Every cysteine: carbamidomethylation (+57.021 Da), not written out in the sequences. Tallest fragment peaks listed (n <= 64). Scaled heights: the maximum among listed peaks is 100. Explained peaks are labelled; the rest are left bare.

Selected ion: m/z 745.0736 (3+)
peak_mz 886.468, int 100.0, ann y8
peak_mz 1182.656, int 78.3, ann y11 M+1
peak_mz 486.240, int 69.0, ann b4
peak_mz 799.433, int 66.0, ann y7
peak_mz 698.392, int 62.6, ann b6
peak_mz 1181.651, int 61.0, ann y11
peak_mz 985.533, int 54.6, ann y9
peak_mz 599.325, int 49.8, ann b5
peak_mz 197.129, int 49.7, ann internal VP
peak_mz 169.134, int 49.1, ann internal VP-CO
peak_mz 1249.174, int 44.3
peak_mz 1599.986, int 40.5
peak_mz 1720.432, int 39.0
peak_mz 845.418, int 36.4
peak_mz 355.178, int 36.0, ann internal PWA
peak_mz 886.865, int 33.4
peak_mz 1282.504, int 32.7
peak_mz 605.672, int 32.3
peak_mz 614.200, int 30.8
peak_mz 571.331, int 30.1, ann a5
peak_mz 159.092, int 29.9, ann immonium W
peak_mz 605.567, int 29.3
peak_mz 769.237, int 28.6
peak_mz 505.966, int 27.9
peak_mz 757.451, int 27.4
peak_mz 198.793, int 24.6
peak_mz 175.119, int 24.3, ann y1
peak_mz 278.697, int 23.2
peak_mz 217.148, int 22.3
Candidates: {"[Acetyl]-LCLGIVPWAPVVSGPEVLER": "40%"}
Neutral mass: 2232.199 Da

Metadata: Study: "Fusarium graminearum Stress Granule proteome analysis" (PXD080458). This one is from Fusarium graminearum. Sample details: extract: stress granule-enriched fraction. Proteins were subjected to digestion with trypsin. The measurements were made on Q Exactive.